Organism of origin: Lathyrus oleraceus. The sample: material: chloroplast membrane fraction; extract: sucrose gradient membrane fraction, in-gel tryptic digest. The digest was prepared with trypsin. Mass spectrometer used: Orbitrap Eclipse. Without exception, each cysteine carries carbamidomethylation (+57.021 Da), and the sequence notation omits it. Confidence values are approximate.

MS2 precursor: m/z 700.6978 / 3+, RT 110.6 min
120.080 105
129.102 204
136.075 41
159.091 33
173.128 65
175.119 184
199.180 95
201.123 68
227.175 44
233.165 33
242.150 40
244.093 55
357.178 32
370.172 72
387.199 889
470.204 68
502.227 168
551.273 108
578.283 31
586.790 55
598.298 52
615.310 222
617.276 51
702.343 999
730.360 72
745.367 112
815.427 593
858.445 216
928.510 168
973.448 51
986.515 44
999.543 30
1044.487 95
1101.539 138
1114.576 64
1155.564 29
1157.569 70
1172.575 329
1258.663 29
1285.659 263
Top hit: KPGWEFLQDALISIDPDR (confident, 99%)
PTMs: none
Monoisotopic mass: 2099.0688 Da
Precursor error: +1.3 ppm
Matched intensity: 91%
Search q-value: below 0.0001
Protein: AtTam37 zinc finger domain-containing protein (KIW84_056790, A0A9D4WZA6)
Observed mass: 2099.072 Da
Residues whose order the peaks leave open: K1-E5, P16-D17
Peak identities:
* 120.080 = immonium F
* 159.091 = immonium W
* 173.128 = internal IS-CO
* 175.119 = y1
* 199.180 = internal LI-CO
* 201.123 = internal IS
* 227.175 = internal LI
* 242.150 = internal LQ
* 244.093 = internal QD
* 357.178 = internal LQD
* 370.172 = y3-NH3
* 387.199 = y3
* 470.204 = internal PGWE
* 502.227 = y4
* 551.273 = b9(2+)
* 578.283 = b10-NH3(2+)
* 586.790 = b10(2+)
* 598.298 = b5
* 615.310 = y5
* 617.276 = internal PGWEF
* 702.343 = y6
* 730.360 = internal PGWEFL
* 745.367 = b6
* 815.427 = y7
* 858.445 = b7
* 928.510 = y8
* 986.515 = b8
* 999.543 = y9
* 1101.539 = b9
* 1114.576 = y10
* 1172.575 = b10
* 1285.659 = b11